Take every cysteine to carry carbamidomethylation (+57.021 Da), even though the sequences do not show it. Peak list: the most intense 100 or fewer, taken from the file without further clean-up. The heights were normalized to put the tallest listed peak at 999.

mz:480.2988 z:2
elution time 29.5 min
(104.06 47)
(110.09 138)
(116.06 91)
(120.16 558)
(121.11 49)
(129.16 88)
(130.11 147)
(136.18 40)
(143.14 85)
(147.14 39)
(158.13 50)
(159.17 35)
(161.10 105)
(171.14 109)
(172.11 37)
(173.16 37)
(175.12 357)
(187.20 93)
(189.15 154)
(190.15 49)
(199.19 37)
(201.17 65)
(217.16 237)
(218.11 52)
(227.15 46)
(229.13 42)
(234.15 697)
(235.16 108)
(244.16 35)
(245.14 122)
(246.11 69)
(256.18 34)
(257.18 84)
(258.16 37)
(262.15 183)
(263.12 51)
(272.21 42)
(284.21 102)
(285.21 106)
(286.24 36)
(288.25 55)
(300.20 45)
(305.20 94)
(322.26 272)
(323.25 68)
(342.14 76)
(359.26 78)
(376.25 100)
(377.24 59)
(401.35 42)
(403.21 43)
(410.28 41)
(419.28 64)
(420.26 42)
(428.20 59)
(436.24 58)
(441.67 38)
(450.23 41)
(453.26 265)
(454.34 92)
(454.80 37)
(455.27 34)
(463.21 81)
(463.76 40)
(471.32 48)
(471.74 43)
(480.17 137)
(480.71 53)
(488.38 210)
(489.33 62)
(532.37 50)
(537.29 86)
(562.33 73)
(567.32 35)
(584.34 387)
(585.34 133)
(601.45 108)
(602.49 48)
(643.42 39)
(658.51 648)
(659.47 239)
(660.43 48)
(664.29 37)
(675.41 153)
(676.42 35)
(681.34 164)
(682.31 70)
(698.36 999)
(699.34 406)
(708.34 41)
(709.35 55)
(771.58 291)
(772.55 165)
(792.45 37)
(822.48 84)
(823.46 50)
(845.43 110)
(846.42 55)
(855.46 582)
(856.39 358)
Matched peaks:
y1-17: 158.13
a2: 161.10
b2-18: 171.14
y1: 175.12
b2: 189.15
b3-18: 284.21
y2: 288.25
b4: 359.26
y3: 401.35
y4: 488.38
y4+i: 489.33
y5: 601.45
y5+i: 602.49
y6: 658.51
y6+i: 659.47
y7: 771.58
y7+i: 772.55
Proposed sequence: STLGLSIIR
Estimated probability: 0.99
Modifications: none
Molecular formula: C42H78N12O13
Mass error: +2.0 ppm
Matched intensity: 23%
Cleavages seen: 7 of 8
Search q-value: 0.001
Observed mass: 958.583 Da
Stretches of unproven order: S1-T2

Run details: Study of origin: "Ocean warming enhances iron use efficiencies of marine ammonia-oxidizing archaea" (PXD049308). organism=Nitrosopumilus maritimus SCM1. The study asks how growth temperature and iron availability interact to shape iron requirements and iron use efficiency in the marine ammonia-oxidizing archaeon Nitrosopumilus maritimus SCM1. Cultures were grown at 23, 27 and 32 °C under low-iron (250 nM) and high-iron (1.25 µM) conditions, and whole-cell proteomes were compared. Sample details: strain: SCM1; material: whole cells; medium: trace metal clean medium with 1 mM ammonia. The digesting enzyme was trypsin. Data acquired on Orbitrap Fusion. Low-resolution MS/MS; allow 0.5 m/z on fragment masses.